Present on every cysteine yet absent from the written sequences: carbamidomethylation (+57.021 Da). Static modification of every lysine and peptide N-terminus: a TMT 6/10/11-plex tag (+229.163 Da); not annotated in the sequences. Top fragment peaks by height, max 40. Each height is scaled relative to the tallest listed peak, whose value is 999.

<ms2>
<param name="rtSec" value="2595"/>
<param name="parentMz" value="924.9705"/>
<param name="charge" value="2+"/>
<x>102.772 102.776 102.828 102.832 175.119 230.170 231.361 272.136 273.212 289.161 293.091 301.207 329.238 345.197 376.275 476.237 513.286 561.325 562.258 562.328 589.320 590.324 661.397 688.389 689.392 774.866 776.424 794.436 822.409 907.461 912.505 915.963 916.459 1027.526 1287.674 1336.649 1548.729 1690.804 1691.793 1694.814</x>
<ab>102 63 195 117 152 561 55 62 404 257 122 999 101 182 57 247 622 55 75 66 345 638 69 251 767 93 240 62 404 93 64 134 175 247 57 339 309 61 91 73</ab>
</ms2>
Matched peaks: 301.21 (b1) | 513.29 (b3) | 230.17 (whole tag) | 273.21 (a1) | 822.41 (y7) | 1336.65 (y12) | 1548.73 (y14) | 289.16 (y2) | 1027.53 (b8) | 916.46 (parent-NH3^2) | 175.12 (y1) | 915.96 (parent-H2O^2) | 774.87 (y14^2) | 562.26 (y5) | 912.51 (b7) | 272.14 (y2-NH3) | 1287.67 (b10)
Peptide call: APDGTLQDFLSGENR, 0.99
Formula: C76[13C]4H126N21[15N]O28 | Error: +2.6 ppm | Intensity explained: 55% | Backbone bonds with an ion: 7 of 14 | Protein match: Pyruvate:ferredoxin oxidoreductase (nifJ, A0ABX6NC80) | Position in protein: 1123-1137 | Measured neutral mass: 1847.926 Da

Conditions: Sample species: Oceanidesulfovibrio marinus. Recorded for this sample: run type: fraction series; strain: CS1; material: cells. Protease for the digest: trypsin. Instrument: Q Exactive Plus (fragmentation by HCD).